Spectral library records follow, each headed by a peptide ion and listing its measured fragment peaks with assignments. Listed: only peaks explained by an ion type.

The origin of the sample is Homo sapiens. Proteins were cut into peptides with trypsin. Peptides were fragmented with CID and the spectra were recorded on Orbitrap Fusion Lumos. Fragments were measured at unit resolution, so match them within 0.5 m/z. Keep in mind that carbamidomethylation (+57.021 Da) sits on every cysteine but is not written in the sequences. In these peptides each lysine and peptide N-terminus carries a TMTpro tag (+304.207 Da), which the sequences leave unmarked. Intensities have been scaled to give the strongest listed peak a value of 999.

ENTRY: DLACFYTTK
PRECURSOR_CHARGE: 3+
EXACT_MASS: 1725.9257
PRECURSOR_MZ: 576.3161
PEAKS
408.90 | 60 "y(4) 2+"
451.35 | 513 "y(1)"
452.34 | 41 "y(1) isotope"
456.27 | 98 "b(5) 2+"
482.28 | 48 "y(5) 2+"
537.83 | 434 "b(6) 2+"
552.35 | 270 "y(2)"
570.35 | 999 "precursor-H2O 3+"
588.35 | 367 "b(7) 2+"
629.93 | 801 "b(8)-H2O 2+"
638.84 | 188 "b(8) 2+"
653.40 | 210 "y(3)"
764.24 | 64 "b(4)"
816.42 | 44 "y(4)"
911.42 | 101 "b(5)"
912.39 | 34 "b(5) isotope"
1074.50 | 27 "b(6)"
Match confidence: 99%

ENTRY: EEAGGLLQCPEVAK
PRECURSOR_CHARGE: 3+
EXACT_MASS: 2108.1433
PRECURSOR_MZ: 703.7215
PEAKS
424.45 | 335 "y(5) 2+"
451.34 | 504 "y(1)"
452.40 | 97 "y(1) isotope"
487.93 | 158 "b(7) 2+"
504.44 | 318 "y(6) 2+ or y(2)-H2O"
522.37 | 725 "y(2)"
523.47 | 81 "y(2) isotope"
551.80 | 106 "b(8) 2+"
568.42 | 192 "y(7) 2+"
621.45 | 125 "y(3)"
624.88 | 90 "y(8) 2+"
631.92 | 999 "b(9) 2+"
744.94 | 177 "b(11) 2+"
748.26 | 34 "b(5)"
794.47 | 940 "b(12) 2+"
830.02 | 747 "b(13) 2+"
847.49 | 487 "y(5)"
848.63 | 47 "y(5) isotope"
974.66 | 240 "b(7)"
1007.57 | 70 "y(6)"
1102.62 | 229 "b(8)"
1103.65 | 53 "b(8) isotope"
1262.77 | 249 "b(9)"
1263.90 | 62 "b(9) isotope"
Match confidence: 99%

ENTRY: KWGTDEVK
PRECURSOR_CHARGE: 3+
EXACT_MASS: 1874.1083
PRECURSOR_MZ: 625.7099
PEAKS
451.42 | 400 "y(1)"
541.32 | 148 "b(4) 2+"
550.50 | 227 "y(2)"
590.05 | 165 "b(5)-H2O 2+"
598.89 | 999 "b(5) 2+"
619.65 | 837 "precursor-H2O 3+"
663.58 | 380 "b(6) 2+"
679.42 | 282 "y(3)"
Match confidence: 99%

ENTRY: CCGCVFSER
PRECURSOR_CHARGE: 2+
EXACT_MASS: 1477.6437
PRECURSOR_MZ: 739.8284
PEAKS
374.24 | 148 "y(3)-NH3"
465.21 | 171 "b(1)"
521.30 | 189 "y(4)-NH3"
538.35 | 191 "y(4)"
597.12 | 91 "a(2)"
625.35 | 179 "b(2)"
637.45 | 146 "y(5)"
682.24 | 169 "b(3)"
731.09 | 999 "precursor-H2O 2+"
797.22 | 124 "y(6)"
842.32 | 348 "b(4)"
854.29 | 280 "y(7)"
913.37 | 78 "a(5)"
941.40 | 861 "b(5)"
1014.37 | 383 "y(8)"
1015.34 | 89 "y(8) isotope"
1088.51 | 500 "b(6)"
1157.41 | 92 "b(7)-H2O"
1175.64 | 216 "b(7)"
1276.47 | 75 "a(8)"
1286.61 | 150 "b(8)-H2O"
1304.60 | 620 "b(8)"
1305.43 | 155 "b(8) isotope"
Match confidence: 99%

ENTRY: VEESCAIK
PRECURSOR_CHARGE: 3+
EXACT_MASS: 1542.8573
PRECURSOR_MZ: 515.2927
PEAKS
282.87 | 49 "y(2) 2+"
318.35 | 23 "y(3) 2+"
398.30 | 23 "y(4) 2+"
451.42 | 662 "y(1)"
452.49 | 49 "y(1) isotope"
490.86 | 369 "b(6) 2+"
506.57 | 99 "y(6) 2+"
509.25 | 155 "precursor-H2O 3+"
533.38 | 35 "b(2)"
547.36 | 999 "b(7) 2+"
564.42 | 179 "y(2)"
565.50 | 19 "y(2) isotope"
635.37 | 37 "y(3)"
980.39 | 102 "b(6)"
Match confidence: 95%